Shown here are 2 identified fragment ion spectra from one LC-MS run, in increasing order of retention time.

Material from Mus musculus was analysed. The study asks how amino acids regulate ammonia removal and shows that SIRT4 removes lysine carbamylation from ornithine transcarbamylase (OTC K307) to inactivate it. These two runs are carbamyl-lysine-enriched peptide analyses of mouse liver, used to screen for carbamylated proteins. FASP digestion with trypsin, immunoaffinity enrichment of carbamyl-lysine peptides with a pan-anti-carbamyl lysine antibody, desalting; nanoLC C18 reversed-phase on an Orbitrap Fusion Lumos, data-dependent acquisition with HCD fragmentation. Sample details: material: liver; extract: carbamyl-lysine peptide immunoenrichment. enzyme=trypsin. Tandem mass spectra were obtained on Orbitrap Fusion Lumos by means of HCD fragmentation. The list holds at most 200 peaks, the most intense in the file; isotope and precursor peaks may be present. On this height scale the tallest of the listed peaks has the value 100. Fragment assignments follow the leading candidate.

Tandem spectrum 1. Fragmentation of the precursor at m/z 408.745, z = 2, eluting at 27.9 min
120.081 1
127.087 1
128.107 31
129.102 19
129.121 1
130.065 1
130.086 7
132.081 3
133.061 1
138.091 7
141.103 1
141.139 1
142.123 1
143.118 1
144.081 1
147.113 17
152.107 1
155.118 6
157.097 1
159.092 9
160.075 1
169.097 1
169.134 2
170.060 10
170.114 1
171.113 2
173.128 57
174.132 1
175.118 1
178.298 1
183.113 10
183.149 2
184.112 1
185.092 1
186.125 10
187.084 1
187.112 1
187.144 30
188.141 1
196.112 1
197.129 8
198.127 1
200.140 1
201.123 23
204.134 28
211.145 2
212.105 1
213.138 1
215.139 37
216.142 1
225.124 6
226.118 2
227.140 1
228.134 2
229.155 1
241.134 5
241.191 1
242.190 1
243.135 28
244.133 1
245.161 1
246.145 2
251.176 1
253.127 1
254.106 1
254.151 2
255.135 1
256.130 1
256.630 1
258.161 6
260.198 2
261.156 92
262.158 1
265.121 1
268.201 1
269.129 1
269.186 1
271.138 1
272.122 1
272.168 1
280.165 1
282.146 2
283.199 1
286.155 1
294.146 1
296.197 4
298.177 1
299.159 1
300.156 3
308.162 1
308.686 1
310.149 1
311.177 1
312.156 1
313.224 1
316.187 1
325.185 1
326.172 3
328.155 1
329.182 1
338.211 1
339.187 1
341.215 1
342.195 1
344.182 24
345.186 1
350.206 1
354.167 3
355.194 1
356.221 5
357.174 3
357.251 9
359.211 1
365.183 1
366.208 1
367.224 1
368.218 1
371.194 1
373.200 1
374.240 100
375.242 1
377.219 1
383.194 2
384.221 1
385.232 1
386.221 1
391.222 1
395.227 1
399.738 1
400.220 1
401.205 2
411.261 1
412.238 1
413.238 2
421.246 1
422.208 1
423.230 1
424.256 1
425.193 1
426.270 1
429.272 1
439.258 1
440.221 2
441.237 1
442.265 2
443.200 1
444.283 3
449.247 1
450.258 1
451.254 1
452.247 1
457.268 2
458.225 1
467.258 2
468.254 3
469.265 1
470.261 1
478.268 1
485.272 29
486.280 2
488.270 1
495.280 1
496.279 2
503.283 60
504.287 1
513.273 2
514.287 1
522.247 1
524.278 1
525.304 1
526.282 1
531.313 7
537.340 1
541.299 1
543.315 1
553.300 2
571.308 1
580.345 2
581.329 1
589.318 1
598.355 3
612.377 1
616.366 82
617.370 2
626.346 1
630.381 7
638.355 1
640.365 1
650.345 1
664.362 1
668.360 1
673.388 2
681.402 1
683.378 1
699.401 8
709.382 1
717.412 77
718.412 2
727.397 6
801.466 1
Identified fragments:
147.113 → y(1)
204.134 → y(2)
261.156 → y(3)
374.240 → y(4)
503.283 → y(5)
616.366 → y(6)
308.686 → y(6) 2+
717.412 → y(7)
359.211 → y(7) 2+
201.123 → b(2)
129.102 → y(1)-H2O
130.086 → y(1)-NH3
186.125 → y(2)-H2O
485.272 → y(5)-H2O
598.355 → y(6)-H2O
699.401 → y(7)-H2O
350.206 → y(7)-H2O 2+
183.113 → b(2)-H2O
296.197 → b(3)-H2O
173.128 → a(2)
399.738 → parent-H2O 2+
143.118 → int LG-CO
171.113 → int LG
187.144 → int TL-CO
197.129 → int TL-H2O
215.139 → int TL
225.124 → int LE-H2O
228.134 → int LGG
243.135 → int LE
282.146 → int ELG-H2O
300.156 → int ELG
326.172 → int TLE-H2O
344.182 → int TLE
357.174 → int ELGG
413.238 → int LELG
457.268 → int TLEL
174.132 → a(2) isotope
216.142 → int TL isotope
262.158 → y(3) isotope
345.186 → int TLE isotope
375.242 → y(4) isotope
486.280 → y(5)-H2O isotope
504.287 → y(5) isotope
617.370 → y(6) isotope
718.412 → y(7) isotope
Ranking:
- VTLELGGK (confidence 0.98)
Calculated mass: 815.4753 Da
Probably mixed in: WVSSPLK, 2+, precursor 408.73. Ions: y(2) 260.198, b(2) 286.155, y(3) 357.251, y(4) 444.283, y(5) 531.313, y(6) 630.381

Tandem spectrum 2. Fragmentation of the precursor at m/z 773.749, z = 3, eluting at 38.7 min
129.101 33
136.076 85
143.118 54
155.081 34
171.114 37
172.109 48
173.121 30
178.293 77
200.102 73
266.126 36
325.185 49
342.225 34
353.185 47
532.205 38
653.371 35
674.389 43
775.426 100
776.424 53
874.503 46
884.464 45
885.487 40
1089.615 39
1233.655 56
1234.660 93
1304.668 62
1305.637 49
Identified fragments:
674.389 → y(6)
775.426 → y(7)
874.503 → y(8)
1233.655 → y(12)
1304.668 → y(13)
200.102 → b(2)
129.101 → y(1)-H2O
353.185 → b(4)-NH3
884.464 → b(9)-H2O
172.109 → a(2)
143.118 → int GI-CO
171.114 → int GI
136.076 → immonium Y
776.424 → y(7) isotope
Ranking:
- QAGIAQLYGIAGSTNVTGDQVKK (confidence 0.90)
Calculated mass: 2318.2230 Da